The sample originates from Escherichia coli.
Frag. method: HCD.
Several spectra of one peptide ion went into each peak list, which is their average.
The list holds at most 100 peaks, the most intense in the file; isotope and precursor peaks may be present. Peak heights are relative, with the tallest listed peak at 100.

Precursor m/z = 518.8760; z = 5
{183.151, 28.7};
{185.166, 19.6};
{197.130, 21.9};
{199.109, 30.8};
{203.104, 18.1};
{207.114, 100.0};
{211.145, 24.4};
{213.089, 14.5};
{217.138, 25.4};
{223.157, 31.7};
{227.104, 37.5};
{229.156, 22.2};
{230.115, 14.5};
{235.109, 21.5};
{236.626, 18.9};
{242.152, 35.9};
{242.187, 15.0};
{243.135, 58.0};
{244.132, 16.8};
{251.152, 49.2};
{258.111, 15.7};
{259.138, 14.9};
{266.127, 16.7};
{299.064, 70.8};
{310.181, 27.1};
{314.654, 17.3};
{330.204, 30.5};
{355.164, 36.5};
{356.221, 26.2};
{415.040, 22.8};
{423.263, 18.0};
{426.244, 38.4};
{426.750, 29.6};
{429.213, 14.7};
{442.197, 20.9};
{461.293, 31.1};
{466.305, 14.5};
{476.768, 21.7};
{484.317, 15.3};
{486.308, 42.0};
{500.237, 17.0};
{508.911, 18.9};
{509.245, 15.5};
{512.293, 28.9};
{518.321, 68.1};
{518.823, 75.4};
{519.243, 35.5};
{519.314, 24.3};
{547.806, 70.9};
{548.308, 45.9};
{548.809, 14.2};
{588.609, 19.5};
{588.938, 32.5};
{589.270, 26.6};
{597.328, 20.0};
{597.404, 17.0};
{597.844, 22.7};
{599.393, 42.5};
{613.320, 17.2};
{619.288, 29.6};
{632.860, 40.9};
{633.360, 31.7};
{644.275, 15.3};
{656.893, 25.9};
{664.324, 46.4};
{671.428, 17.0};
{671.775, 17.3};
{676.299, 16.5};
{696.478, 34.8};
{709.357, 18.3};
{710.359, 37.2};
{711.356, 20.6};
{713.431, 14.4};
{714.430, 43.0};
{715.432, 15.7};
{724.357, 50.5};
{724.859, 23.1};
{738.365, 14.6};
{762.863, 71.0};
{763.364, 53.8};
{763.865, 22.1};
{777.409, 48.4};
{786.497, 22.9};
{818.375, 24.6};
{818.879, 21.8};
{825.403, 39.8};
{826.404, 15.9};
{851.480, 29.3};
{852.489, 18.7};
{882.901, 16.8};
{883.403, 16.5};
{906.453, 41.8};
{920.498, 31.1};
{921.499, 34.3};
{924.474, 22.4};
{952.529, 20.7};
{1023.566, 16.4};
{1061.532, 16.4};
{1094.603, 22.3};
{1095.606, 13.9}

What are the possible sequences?
LKILEVLQEPDNHHVSAEDLYK
Confidence: 0.99

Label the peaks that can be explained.
242.187 → b2
310.181 → y2
423.263 → y3
508.911 → y13+++
509.245 → y13+++ isotope
597.404 → b5
696.478 → b6
738.365 → y6
762.863 → y13++
763.364 → y13++ isotope
763.865 → y13++ 2nd isotope
818.375 → y14-H2O++
818.879 → y14-H2O++ isotope
825.403 → y7
826.404 → y7 isotope
882.901 → y15-NH3++
883.403 → y15-NH3++ isotope
906.453 → y8-H2O
924.474 → y8
1061.532 → y9

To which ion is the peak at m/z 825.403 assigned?
mz=825.403; ion=y7; description=the last 7 residues (SAEDLYK), charge 1+

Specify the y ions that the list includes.
y2, y3, y6, y7, y8, y9 and y13.

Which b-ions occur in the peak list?
b2, b5 and b6.